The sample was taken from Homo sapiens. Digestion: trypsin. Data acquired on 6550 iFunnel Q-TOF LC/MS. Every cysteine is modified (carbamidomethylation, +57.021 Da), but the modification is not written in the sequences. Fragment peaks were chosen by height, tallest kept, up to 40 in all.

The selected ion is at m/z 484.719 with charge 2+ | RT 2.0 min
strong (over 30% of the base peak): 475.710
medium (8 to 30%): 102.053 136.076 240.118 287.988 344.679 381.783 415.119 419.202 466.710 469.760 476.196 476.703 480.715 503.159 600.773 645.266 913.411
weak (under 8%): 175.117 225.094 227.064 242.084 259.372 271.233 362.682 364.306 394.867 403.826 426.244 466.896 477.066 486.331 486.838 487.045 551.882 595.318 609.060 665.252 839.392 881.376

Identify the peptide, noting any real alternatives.
EDEEYKR
Posterior probability: 98%
Alternatives: -

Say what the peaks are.
175.117: y1+
595.318: y4+
362.682: y5++
839.392: y6+
503.159: b4+
227.064: b2-H2O+
102.053: a1+
475.710: prec-H2O++
476.196: prec-NH3++
136.076: Imm-Y

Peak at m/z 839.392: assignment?
That peak, m/z 839.392, is y6+: the last 6 residues (DEEYKR), charge 1+.

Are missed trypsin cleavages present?
Uncut after K6; total 1.